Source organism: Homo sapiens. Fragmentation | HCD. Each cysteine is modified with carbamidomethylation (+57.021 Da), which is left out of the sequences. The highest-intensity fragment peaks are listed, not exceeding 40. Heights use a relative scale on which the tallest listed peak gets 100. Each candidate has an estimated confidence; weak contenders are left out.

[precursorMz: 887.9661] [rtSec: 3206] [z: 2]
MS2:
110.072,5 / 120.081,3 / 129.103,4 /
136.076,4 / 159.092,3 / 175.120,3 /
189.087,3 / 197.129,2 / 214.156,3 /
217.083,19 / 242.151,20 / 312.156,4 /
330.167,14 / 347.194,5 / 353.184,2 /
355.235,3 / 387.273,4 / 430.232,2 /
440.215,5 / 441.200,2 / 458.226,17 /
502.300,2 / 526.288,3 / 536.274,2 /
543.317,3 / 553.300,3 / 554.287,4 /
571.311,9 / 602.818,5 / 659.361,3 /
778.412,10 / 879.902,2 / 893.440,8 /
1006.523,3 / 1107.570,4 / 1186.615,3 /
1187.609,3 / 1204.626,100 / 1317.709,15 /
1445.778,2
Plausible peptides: {"SELQLPTLDFEDVLR": 0.99}
Precursor mass error: +1.6 ppm; Measured neutral mass: 1773.918 Da; Residues the ladder does not order: S1-E2, F10-E11, V13-L14
Explained peaks: imm(F) (120.081), y1 (175.120), a2 (189.087), int. LQ-CO (214.156), b2 (217.083), int. LQ (242.151), b3-H2O (312.156), b3 (330.167), int. LQL (355.235), y3 (387.273), a4 (430.232), b4-H2O (440.215), b4-NH3 (441.200), b4 (458.226), y4 (502.300), a5 (543.317), b5-H2O (553.300), y9 2+ (554.287), b5 (571.311), y10 2+ (602.818), y11 2+ (659.361), y6 (778.412), y7 (893.440), y8 (1006.523), y9 (1107.570), y10-H2O (1186.615), y10-NH3 (1187.609), y10 (1204.626), y11 (1317.709), y12 (1445.778)